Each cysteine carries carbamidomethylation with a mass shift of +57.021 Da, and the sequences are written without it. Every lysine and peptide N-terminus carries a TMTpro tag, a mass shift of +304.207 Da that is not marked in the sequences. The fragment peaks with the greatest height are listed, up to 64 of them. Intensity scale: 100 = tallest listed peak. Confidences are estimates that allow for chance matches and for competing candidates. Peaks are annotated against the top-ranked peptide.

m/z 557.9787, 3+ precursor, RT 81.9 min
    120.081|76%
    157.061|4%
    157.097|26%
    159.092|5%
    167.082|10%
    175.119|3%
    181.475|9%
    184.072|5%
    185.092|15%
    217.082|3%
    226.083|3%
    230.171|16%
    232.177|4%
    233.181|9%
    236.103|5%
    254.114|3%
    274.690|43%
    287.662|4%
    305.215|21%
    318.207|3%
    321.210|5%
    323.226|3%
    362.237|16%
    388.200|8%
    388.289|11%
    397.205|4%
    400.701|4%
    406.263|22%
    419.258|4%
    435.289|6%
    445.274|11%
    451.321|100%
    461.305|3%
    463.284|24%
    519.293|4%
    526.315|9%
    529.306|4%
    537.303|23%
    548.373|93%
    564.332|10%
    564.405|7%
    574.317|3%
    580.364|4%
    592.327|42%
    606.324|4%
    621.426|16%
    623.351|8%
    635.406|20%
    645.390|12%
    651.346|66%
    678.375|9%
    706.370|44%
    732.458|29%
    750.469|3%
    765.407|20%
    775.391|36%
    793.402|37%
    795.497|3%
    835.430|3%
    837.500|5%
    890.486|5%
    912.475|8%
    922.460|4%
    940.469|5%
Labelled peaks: 451.321 [y1+], 548.373 [y2+], 274.690 [y2++], 635.406 [y3+], 318.207 [y3++], 732.458 [y4+], 362.237 [b1+], 463.284 [b2+], 592.327 [b3+], 706.370 [b4+], 793.402 [b5+], 940.469 [b6+], 445.274 [b2-H2O+], 574.317 [b3-H2O+], 775.391 [b5-H2O+], 922.460 [b6-H2O+], 435.289 [a2+], 564.332 [a3+], 678.375 [a4+], 765.407 [a5+], 912.475 [a6+], 157.097 [int(PS-CO)], 167.082 [int(PS-H2O)], 185.092 [int(PS)], 120.081 [imm. F], 305.215 [cleaved tag]
Assignment: GTENSFPSPK
Chance of being right: 99%
Molecular formula: C62[13C]14H120N14[15N]4O23; Monoisotopic mass: 1670.9125 Da; Precursor error: +1.1 ppm; Explained intensity: 69%; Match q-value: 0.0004; Protein: Nuclear distribution protein nudE-like 1 (Ndel1, Q9ERR1); Protein's organism: Mus musculus; Order not shown by the fragments: none

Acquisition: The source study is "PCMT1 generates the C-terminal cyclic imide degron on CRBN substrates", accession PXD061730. The study's record names Homo sapiens and Mus musculus. Sample conditions: run type: fraction series; material: hippocampus; tmt channels: wild type and Crbn knockout mice (4 each); fraction: 7. Protease: trypsin. Spectra were recorded on Orbitrap Eclipse using HCD fragmentation.